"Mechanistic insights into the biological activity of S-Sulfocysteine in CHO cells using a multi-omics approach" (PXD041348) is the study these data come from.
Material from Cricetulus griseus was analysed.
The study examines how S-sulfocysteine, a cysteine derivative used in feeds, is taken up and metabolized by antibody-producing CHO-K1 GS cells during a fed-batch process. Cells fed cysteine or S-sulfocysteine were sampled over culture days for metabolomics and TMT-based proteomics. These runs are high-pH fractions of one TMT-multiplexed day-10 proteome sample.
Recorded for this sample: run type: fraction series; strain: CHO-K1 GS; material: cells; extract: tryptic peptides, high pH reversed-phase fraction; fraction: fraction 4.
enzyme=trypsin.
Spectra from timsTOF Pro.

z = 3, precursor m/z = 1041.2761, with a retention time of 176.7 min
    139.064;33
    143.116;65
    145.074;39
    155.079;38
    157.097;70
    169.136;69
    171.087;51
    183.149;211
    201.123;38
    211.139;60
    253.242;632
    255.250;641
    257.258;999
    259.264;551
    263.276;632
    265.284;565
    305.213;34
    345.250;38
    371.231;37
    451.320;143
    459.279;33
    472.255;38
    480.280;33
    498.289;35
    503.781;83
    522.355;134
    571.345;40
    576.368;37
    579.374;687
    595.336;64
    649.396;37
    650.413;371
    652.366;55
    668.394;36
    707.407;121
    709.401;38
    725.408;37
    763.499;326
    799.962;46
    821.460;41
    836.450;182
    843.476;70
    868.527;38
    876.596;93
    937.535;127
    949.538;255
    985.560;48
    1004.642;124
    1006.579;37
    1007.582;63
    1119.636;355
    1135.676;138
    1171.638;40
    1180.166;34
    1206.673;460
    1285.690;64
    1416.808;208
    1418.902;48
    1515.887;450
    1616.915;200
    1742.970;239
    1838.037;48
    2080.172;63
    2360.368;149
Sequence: [TMTpro]-GTLMELGISPIVTSGLIMQLLAGAK[TMTpro], 99%
Molecular formula: C128[13C]14H247N29[15N]4O39S2; Share of listed intensity explained: 44%; Backbone bonds with an ion: 17 of 24; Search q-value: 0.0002; Order not fixed by the main ion series: G1-L3, G7-I8, P10-I11, S14-I17
Explained peaks:
m/z 201.123: int IS
m/z 305.213: cleaved tag
m/z 371.231: int LGIS
m/z 451.320: y1
m/z 498.289: int PIVTS
m/z 522.355: y2
m/z 576.368: b3
m/z 579.374: y3
m/z 650.413: y4
m/z 707.407: b4
m/z 763.499: y5
m/z 836.450: b5
m/z 876.596: y6
m/z 949.538: b6
m/z 1004.642: y7
m/z 1119.636: b8
m/z 1135.676: y8
m/z 1206.673: b9
m/z 1285.690: b10-H2O
m/z 1416.808: b11
m/z 1515.887: b12
m/z 1616.915: b13
m/z 1742.970: b15-H2O